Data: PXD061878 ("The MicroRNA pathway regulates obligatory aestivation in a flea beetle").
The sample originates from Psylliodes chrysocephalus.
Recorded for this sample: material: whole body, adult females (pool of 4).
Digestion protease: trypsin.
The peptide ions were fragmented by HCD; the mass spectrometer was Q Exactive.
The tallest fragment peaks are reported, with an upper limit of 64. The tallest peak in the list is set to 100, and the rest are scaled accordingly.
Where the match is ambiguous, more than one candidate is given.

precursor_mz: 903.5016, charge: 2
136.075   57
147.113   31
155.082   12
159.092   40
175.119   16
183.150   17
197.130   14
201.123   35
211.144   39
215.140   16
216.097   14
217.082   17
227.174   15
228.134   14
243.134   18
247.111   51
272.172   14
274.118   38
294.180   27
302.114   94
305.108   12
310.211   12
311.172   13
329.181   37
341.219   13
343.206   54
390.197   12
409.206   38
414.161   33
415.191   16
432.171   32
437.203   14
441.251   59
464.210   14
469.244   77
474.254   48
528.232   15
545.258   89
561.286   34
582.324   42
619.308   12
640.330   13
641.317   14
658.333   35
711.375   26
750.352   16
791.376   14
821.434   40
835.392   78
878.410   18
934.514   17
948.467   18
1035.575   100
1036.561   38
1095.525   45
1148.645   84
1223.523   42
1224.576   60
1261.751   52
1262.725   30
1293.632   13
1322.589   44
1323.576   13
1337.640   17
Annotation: y1 +K = 147.113, y7 = 821.434, y8 +L = 934.514, y9 +T = 1035.575, y10 +I = 1148.645, y11 +L = 1261.751, b2 +DT = 217.082, b4 +TN = 432.171, b5 +L = 545.258, b6 +L = 658.333, b4-18 = 414.161, b5-17 = 528.232, b6-18 = 640.330, b6-17 = 641.317, TNL-18 internal = 311.172, TNL internal = 329.181, NLL internal = 341.219
Rank 1: DTTNLLITLFDDLAIK
Chance of being right: 99%
Lower-ranked matches: none found
Calculated monoisotopic mass: 1804.9822 Da
Mass error: +3.6 ppm
Source protein: Vitellogenin domain-containing protein (PSYICH_LOCUS4632, A0A9P0G871)
Position in protein: 3246-3261
Protein's organism: Psylliodes chrysocephalus
Measured neutral mass: 1804.989 Da
Residues the ladder does not order: D1-T2, T3-N4, F10-I15
Apparently also in the isolation window: DWLSALTTEAALIVDETSTESPETK/3 at m/z 903.11, with b2 = 302.114, y4 = 474.254, y5 = 561.286, y7 = 791.376, y8 = 878.410, y11 = 1223.523, y12 = 1322.589